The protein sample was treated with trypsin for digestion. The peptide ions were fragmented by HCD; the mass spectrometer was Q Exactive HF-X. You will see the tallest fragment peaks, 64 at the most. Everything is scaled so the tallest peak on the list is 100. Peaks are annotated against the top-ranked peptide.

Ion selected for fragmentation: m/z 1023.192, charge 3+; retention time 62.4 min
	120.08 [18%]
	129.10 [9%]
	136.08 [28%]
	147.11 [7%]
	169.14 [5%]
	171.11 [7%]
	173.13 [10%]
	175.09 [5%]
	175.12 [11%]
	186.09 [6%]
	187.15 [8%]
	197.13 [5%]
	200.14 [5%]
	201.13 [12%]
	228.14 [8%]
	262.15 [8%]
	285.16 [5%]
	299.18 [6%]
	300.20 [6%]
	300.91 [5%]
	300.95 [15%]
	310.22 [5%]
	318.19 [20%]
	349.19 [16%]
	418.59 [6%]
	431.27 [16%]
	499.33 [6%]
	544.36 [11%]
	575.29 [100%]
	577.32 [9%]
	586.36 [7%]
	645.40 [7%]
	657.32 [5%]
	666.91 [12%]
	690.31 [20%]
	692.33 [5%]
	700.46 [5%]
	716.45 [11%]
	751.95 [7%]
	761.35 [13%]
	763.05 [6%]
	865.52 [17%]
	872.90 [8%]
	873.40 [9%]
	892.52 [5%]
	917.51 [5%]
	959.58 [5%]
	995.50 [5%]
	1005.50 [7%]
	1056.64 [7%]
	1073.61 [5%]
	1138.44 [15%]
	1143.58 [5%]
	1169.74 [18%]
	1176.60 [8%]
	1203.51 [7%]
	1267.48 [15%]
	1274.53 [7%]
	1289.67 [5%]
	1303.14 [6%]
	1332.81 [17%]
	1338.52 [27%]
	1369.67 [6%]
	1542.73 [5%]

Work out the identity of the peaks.
y5 575.29, Imm-Y 136.08, y12 1338.52, y6 690.31, b3 318.19, b11 1169.74, Imm-F 120.08, b16²⁺ 865.52, b12 1332.81, b4 431.27, y3 349.19, y11 1267.48, y10 1138.44, y7 761.35, b12²⁺ 666.91, y1 175.12, b13²⁺ 716.45, b5 544.36, y2 262.15, internal-NL 228.14, b2 171.11, y12-CH4SO 1274.53, b6 645.40, b14²⁺ 751.95, internal-ANL 299.18, internal-AN 186.09, internal-NL-CO 200.14, internal-PV 197.13, internal-VAN 285.16, b17-NH3²⁺ 892.52, internal-PVL 310.22, internal-PV-CO 169.14

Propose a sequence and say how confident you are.
GLFLLTSKPVLYVANLAEDDM(ox)ADPESSR, probability 99%